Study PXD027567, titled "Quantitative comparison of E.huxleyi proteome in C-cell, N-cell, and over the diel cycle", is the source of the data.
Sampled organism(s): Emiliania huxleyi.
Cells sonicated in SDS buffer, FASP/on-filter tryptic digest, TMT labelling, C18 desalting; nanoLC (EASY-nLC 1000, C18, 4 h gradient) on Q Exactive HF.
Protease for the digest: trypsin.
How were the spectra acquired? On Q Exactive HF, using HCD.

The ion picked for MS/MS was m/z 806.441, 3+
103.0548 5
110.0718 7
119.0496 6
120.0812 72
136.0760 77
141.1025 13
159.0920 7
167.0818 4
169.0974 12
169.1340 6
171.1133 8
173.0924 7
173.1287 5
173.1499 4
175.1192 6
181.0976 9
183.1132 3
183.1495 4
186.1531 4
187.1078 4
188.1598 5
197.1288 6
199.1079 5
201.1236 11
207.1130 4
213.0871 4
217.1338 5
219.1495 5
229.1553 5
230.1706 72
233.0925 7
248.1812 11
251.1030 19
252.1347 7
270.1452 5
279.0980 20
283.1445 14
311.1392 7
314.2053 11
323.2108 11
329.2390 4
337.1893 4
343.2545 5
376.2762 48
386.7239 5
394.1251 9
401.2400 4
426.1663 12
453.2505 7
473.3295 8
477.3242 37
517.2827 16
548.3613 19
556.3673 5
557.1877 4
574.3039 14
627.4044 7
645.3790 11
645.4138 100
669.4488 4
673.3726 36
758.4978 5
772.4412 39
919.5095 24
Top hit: [TMT6plex]-TADGVVFYDYDLALPATK[TMT6plex]
Probability correct: 0.99
Modifications: a TMT 6/10/11-plex tag on the N-terminus and a TMT 6/10/11-plex tag on K18
Molecular formula: C107[13C]8H175N21[15N]2O33
Theoretical neutral mass: 2416.2932 Da
Intensity explained: 79%
Bonds covered: 10 of 17
Protein: Uncharacterized protein (EHUX00137_LOCUS40024, A0A7S3TM63)
Residues whose order the peaks leave open: T1-D3, Y8-A13
Labelled peaks:
103.0548 5 ?
110.0718 7 ?
119.0496 6 ?
120.0812 72 Imm-F
136.0760 77 Imm-Y
141.1025 13 internal-PA-CO
159.0920 7 ?
167.0818 4 ?
169.0974 12 internal-PA
169.1340 6 ?
171.1133 8 ?
173.0924 7 internal-AT
173.1287 5 ?
173.1499 4 ?
175.1192 6 ?
181.0976 9 ?
183.1132 3 ?
183.1495 4 ?
186.1531 4 ?
187.1078 4 ?
188.1598 5 ?
197.1288 6 ?
199.1079 5 ?
201.1236 11 ?
207.1130 4 ?
213.0871 4 ?
217.1338 5 ?
219.1495 5 ?
229.1553 5 ?
230.1706 72 intact tag
233.0925 7 ?
248.1812 11 ?
251.1030 19 internal-YD-CO
252.1347 7 internal-PAT-H2O
270.1452 5 internal-PAT
279.0980 20 internal-YD
283.1445 14 internal-FY-CO
311.1392 7 internal-FY
314.2053 11 y4-H2O²⁺
323.2108 11 y4²⁺
329.2390 4 ?
337.1893 4 ?
343.2545 5 ?
376.2762 48 y1
386.7239 5 ?
394.1251 9 internal-DYD
401.2400 4 ?
426.1663 12 internal-FYD
453.2505 7 ?
473.3295 8 ?
477.3242 37 y2
517.2827 16 b3
548.3613 19 y3
556.3673 5 ?
557.1877 4 internal-YDYD
574.3039 14 b4
627.4044 7 y4-H2O
645.3790 11 a5
645.4138 100 y4
669.4488 4 ?
673.3726 36 b5
758.4978 5 y5
772.4412 39 b6
919.5095 24 b7